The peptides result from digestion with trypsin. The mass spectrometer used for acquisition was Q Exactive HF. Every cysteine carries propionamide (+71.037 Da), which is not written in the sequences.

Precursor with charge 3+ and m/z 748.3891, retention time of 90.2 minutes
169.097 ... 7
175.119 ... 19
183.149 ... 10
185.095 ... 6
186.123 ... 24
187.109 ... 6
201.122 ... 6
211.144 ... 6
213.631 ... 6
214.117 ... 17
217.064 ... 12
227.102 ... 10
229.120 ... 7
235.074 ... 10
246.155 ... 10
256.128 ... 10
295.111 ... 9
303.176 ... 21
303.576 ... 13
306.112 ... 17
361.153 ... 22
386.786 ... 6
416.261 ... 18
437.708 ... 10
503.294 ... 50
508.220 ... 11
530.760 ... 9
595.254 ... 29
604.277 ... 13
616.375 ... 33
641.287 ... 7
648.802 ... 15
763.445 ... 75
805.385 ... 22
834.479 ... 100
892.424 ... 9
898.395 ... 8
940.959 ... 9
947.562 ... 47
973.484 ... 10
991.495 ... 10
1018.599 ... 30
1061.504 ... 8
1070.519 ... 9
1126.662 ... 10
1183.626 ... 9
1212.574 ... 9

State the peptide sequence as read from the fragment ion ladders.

Neutral mass 2242.145 Da (precursor m/z 748.3891, 3+).

The y-ion series, read from the C-terminus, with a start of 19.018 (water plus a proton):
y1 175.119: +156.101 = R
y2 246.155: +71.036 = A
y3 303.176: +57.021 = G
y4 416.261: +113.085 = L/I
y5 503.294: +87.033 = S
y6 616.375: +113.081 = L/I
y7 763.445: +147.070 = F
y8 834.479: +71.034 = A
y9 947.562: +113.083 = L/I
y10 1018.599: +71.037 = A
The last y ion falls 1224.55 short of MH+, which corresponds to an open gap

b-ion series, N-terminus onward, starting at 1.007 (a proton):
b2 214.117: +213.110 = a gap that could be G + R, or N + V
b3 361.153: +147.036 = M(+15.99)
b4 508.220: +147.067 = F
b5 595.254: +87.034 = S
b7 805.385: +210.131 = a gap that could be L/I + P
b8 892.424: +87.039 = S
b9 991.495: +99.071 = V

b 991.495 plus y 1018.599 differs from the neutral mass plus two protons by 234.07 = a gap that could be M(+15.99) + S

Reading, N- to C-terminus: {213.110}M[+15.9949]FS{210.131}SV{234.07}ALAFLSLGAR (unresolved stretches are given as masses). Read L as L or I.

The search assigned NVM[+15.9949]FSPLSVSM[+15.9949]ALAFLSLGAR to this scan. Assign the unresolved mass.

The gap of 213.110 is NV, calculated 213.111.
The gap of 210.131 is PL, calculated 210.137.
The gap of 234.07 is SM[+15.9949], calculated 234.067.
The whole peptide comes to 2242.149 Da, against 2242.145 measured.

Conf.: 0.99
Annotated peaks: 834.479 -> y8 | 763.445 -> y7 | 503.294 -> y5 | 947.562 -> y9 | 616.375 -> y6 | 1018.599 -> y10 | 595.254 -> b5 | 186.123 -> a2 | 361.153 -> b3 | 805.385 -> b7 | 303.176 -> y3 | 175.119 -> y1 | 416.261 -> y4 | 306.112 -> int(SM[+15.9949]A) | 214.117 -> b2 | 217.064 -> int(SM[+15.9949]-H2O) | 508.220 -> b4 | 991.495 -> b9 | 973.484 -> b9-H2O | 235.074 -> int(SM[+15.9949]) | 183.149 -> int(PL-CO) | 246.155 -> y2 | 892.424 -> b8 | 295.111 -> int(M[+15.9949]F) | 1061.504 -> b10-NH3 | 169.097 -> int(SV-H2O) | 211.144 -> int(PL) | 187.109 -> int(SV) | 201.122 -> int(LS)